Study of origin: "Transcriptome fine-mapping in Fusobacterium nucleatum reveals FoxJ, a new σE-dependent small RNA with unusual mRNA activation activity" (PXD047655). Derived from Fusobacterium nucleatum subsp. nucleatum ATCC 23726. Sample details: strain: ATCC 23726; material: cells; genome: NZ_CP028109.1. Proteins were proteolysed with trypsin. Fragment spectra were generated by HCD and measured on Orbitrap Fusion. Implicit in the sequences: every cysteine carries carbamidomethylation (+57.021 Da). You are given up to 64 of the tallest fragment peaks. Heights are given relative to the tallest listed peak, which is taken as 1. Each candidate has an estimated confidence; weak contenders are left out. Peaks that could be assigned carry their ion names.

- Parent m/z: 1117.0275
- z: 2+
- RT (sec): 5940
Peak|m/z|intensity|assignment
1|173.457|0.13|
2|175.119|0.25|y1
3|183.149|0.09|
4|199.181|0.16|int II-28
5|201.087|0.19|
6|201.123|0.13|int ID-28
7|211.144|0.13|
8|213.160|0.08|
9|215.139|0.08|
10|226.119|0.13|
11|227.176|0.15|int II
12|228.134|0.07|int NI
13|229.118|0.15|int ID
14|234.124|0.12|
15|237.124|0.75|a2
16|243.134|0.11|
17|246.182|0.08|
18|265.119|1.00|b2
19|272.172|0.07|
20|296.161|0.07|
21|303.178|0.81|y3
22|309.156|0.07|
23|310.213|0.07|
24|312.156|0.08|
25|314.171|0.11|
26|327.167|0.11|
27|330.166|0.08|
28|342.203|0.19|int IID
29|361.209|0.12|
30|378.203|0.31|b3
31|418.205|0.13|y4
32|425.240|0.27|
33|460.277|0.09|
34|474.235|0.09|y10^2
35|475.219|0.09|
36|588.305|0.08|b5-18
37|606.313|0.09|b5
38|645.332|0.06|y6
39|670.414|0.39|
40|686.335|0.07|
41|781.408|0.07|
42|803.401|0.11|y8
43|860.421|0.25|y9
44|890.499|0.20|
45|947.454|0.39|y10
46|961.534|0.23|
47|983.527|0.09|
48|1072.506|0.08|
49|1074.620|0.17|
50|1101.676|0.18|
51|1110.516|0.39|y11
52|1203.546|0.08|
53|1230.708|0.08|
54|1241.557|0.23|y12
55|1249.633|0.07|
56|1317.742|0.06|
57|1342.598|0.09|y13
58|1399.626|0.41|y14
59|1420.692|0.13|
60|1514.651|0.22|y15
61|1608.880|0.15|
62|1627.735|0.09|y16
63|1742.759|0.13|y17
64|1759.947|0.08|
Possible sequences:
#1 TYIIDLDGTMYSGGTNIDGAR | 0.99
Formula: C95H149N25O35S; Mass error: +1.6 ppm; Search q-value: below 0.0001; Species: Fusobacterium nucleatum; Residues whose order the peaks leave open: T1-Y2, G14-T15, N16-I17, G19-A20